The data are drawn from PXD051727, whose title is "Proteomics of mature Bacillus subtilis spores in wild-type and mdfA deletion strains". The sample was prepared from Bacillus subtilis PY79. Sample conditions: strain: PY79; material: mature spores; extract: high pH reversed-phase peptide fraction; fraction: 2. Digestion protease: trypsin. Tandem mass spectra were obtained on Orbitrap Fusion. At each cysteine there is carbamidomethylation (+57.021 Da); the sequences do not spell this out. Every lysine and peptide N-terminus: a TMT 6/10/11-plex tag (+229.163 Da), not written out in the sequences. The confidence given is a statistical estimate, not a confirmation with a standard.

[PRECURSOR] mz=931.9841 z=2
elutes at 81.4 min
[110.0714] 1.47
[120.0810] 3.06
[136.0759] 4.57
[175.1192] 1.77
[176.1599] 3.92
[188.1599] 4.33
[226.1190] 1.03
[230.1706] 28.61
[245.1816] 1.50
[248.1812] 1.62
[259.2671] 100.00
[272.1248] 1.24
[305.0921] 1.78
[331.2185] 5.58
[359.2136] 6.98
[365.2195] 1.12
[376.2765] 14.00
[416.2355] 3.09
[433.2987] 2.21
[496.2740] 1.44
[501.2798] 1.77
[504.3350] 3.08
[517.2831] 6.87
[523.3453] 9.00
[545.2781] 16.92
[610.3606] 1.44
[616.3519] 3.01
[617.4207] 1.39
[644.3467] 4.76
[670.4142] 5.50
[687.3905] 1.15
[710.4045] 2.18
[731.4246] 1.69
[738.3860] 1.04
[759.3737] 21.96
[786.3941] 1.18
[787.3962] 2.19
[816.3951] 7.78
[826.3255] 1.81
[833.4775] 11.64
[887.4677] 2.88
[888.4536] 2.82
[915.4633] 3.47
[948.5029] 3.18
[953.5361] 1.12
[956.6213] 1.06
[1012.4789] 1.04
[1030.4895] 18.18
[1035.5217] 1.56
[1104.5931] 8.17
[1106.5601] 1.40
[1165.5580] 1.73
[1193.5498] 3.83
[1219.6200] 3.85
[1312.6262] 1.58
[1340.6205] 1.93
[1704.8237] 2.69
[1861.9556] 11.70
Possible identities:
1. EGEVN(+0.98)GVDYFFK: 99%
Molecular formula: C81[13C]8H129N15[15N]2O26; Mass error: +1.8 ppm; Share of listed intensity explained: 56%; Cleavages seen: 11 of 11; Protein: Guanylate kinase (gmk, O34328); Residues: 46-57; Observed mass: 1861.954 Da; Order not shown by the fragments: none
Peak assignments: 230.1706 -> tag ion; 759.3737 -> b5; 1030.4895 -> b8; 545.2781 -> b3; 376.2765 -> y1; 833.4775 -> y4; 523.3453 -> y2; 1104.5931 -> y7; 816.3951 -> b6; 359.2136 -> b1; 517.2831 -> a3; 331.2185 -> a1; 670.4142 -> y3; 644.3467 -> b4; 136.0759 -> imm(Y); 1219.6200 -> y8; 1193.5498 -> b9; 915.4633 -> b7; 948.5029 -> y5; 416.2355 -> b2; 120.0810 -> imm(F); 616.3519 -> a4; 887.4677 -> a7; 1340.6205 -> b10; 1165.5580 -> a9; 1312.6262 -> a10; 272.1248 -> internal-VN(+0.98)G; 1012.4789 -> b8-H2O